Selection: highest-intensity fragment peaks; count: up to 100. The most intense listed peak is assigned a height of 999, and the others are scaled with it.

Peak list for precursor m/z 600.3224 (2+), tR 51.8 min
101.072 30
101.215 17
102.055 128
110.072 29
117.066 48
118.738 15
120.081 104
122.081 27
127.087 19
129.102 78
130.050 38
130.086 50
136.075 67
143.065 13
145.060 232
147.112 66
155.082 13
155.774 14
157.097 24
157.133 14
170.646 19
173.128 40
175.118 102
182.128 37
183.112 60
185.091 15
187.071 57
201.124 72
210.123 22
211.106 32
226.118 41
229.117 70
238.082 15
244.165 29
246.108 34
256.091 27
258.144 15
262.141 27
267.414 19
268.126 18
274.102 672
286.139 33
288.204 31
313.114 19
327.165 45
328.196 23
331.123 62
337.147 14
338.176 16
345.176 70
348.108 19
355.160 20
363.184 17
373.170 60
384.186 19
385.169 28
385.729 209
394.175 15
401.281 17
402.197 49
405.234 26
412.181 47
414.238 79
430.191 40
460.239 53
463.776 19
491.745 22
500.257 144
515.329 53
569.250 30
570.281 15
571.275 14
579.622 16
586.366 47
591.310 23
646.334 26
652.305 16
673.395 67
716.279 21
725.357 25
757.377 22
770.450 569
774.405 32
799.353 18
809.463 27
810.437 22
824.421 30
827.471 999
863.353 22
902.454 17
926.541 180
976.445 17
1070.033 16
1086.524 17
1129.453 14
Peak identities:
102.06: immonium E
117.07: a2
127.09: int(GP-CO)
129.10: int(VG-CO)
145.06: b2
155.08: int(GP)
157.10: int(VG)
175.12: y1
185.09: int(PS)
187.07: int(GE)
201.12: int(EV-CO)
211.11: int(EV-H2O)
229.12: int(EV)
246.11: a3
256.09: b3-H2O
268.13: int(GEV-H2O)
274.10: b3
286.14: int(GEV)
288.20: y2
328.20: y6-H2O^2
345.18: a4
355.16: b4-H2O
373.17: b4
385.73: y7^2
401.28: y3
402.20: a5
405.23: y8-H2O^2
412.18: b5-H2O
414.24: y8^2
430.19: b5
463.78: y9^2
515.33: y4
586.37: y5
591.31: p-H2O^2
673.40: y6
770.45: y7
799.35: b9
809.46: y8-H2O
810.44: y8-NH3
827.47: y8
926.54: y9
Matches: {"SGEVGPSANLIR": 0.99}
Calculated mass: 1198.6306 Da; Mass error: -0.3 ppm; Intensity explained: 73%; Bond coverage: 10 of 11; Protein's organism: Marchantia polymorpha; Precursor neutral mass: 1198.630 Da

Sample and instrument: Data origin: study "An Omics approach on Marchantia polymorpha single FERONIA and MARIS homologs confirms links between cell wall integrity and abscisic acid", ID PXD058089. The sample is from Marchantia polymorpha. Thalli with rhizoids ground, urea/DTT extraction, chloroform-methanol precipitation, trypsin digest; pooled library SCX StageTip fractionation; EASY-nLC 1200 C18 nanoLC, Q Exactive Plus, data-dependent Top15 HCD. Experimental condition: run type: fraction series; material: thallus with rhizoids; pooled conditions: Tak-1, Tak-2, Mpfer-1, Mpmri-1; extract: strong cation exchange fractionation; fraction: SCX fraction 6. Enzyme: trypsin. Acquired on Q Exactive Plus with HCD.